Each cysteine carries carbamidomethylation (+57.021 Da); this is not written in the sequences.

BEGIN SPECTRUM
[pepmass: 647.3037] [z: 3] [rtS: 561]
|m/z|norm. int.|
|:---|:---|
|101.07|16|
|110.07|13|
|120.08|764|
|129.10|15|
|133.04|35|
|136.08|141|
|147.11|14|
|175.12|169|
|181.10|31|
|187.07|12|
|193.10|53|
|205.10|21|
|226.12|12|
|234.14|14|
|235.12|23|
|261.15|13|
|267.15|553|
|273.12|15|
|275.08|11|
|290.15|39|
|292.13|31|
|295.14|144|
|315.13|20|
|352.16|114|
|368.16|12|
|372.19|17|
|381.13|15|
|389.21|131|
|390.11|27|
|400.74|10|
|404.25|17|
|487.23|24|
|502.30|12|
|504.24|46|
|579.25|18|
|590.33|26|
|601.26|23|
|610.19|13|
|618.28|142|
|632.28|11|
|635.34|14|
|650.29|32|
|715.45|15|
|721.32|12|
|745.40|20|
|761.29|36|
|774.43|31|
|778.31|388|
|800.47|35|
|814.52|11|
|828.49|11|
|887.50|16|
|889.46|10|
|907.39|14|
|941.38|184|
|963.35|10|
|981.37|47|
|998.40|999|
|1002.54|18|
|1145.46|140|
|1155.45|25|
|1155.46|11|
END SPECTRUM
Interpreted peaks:
| m/z | ion |
|---|---|
| 110.07 | immonium H |
| 129.10 | y1-H2O |
| 133.04 | immonium C(cam) |
| 147.11 | y1 |
| 234.14 | y2 |
| 235.12 | b2 |
| 352.16 | b8-H2O²⁺ |
| 400.74 | y7²⁺ |
| 404.25 | y4 |
| 579.25 | b6 |
| 590.33 | y5 |
| 632.28 | b7-H2O |
| 650.29 | b7 |
| 721.32 | b8 |
| 800.47 | y7 |
| 887.50 | y8 |
Putative peptide: HPGASEAADGCSPLWGLSK
Confidence in the match: very likely, 90%
Competing matches: none found
Elemental formula: C83H126N24O28S
Calculated monoisotopic mass: 1938.8894 Da
Error: -0.1 ppm
Matched intensity: 8%
Backbone bonds with an ion: 10 of 18
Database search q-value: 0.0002
Observed mass: 1938.889 Da
Residues whose order the peaks leave open: H1-P2, G3-E6, D9-C11, P13-L14, G16-L17
Probable second peptide in the scan: FFGYCNDVDR (2+), giving y1 175.12, y2 290.15, b2 295.14, y3 389.21, y4 504.24, y5 618.28, y6 778.31, y7 941.38, y8 998.40, y9 1145.46

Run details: Digestion: trypsin. Mass spectrometer used: Orbitrap Fusion Lumos.